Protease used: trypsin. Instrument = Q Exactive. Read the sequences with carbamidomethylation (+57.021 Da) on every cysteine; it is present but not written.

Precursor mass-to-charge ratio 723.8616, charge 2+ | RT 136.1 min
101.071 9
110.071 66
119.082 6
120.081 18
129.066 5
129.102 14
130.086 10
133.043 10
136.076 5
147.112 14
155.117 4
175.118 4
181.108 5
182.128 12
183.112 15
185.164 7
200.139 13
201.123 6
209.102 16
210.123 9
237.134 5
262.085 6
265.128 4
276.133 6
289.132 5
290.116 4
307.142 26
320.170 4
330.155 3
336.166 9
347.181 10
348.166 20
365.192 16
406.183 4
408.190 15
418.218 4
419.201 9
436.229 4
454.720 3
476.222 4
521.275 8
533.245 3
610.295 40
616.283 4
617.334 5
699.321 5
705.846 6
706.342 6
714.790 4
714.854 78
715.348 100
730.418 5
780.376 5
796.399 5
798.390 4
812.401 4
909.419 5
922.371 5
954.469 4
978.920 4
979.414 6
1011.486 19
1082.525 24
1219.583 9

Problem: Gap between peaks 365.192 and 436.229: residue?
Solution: The observed gap, 71.037, agrees with the residue mass of alanine (A), 71.037.

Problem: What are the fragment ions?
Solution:
- 147.112: y1
- 307.142: y2
- 408.190: y3
- 521.275: y4
- 796.399: y6
- 954.469: y8
- 1011.486: y9
- 1082.525: y10
- 1219.583: y11
- 610.295: y11++
- 365.192: b3
- 436.229: b4
- 798.390: b8
- 129.102: y1-H2O
- 130.086: y1-NH3
- 289.132: y2-H2O
- 290.116: y2-NH3
- 210.123: b2-H2O
- 347.181: b3-H2O
- 348.166: b3-NH3
- 418.218: b4-H2O
- 419.201: b4-NH3
- 476.222: b5-NH3
- 533.245: b6-NH3
- 780.376: b8-H2O
- 909.419: b9-NH3
- 454.720: b9-H2O++
- 101.071: a1
- 200.139: a2
- 714.854: p-H2O++
- 715.348: p-NH3++
- 129.066: int(AG)
- 181.108: int(HA-CO)
- 209.102: int(HA)
- 237.134: int(VH)
- 262.085: int(TC)
- 276.133: int(FQ)
- 110.071: H immonium
- 120.081: F immonium
- 133.043: C(cam) immonium

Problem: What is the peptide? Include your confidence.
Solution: QVHAGGTFQLTCK
Certainty: high